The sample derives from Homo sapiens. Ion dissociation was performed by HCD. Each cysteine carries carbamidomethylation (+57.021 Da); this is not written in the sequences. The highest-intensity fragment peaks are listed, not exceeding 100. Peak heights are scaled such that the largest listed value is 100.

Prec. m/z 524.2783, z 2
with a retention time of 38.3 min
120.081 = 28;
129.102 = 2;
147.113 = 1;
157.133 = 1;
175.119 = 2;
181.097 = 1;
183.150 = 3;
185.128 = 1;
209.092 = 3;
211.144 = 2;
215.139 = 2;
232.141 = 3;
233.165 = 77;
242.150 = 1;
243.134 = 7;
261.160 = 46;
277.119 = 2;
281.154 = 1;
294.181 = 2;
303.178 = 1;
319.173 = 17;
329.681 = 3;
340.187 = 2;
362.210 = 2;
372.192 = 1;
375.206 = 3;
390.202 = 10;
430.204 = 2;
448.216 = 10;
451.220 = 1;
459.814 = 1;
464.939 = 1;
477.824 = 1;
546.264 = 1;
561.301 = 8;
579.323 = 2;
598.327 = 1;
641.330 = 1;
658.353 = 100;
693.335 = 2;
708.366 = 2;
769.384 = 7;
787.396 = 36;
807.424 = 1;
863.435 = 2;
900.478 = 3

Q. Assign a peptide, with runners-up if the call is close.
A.
#1 FLEPLESGR, 0.99

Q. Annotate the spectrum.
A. immonium F (120.081), y1 (175.119), internal PL-CO (183.150), internal PL (211.144), internal LE-CO (215.139), y2 (232.141), a2 (233.165), internal LE (243.134), b2 (261.160), y5(2+) (281.154), y3 (319.173), y6(2+) (329.681), internal LEP (340.187), a3 (362.210), b3-H2O (372.192), b3 (390.202), y4-H2O (430.204), y4 (448.216), y5 (561.301), y6-NH3 (641.330), y6 (658.353), y7-H2O (769.384), y7 (787.396), y8 (900.478)

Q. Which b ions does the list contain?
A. b2 and b3.

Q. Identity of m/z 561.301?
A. Ion y5 is the peak at m/z 561.301: the last 5 residues (LESGR), charge 1+.

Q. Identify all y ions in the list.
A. y1, y2, y3, y4, y5, y6, y7 and y8.

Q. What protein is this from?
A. Sialic acid-binding Ig-like lectin 5 (SIGLEC5, O15389), residues 150 to 158 (not unique: other genes encoding it, 1).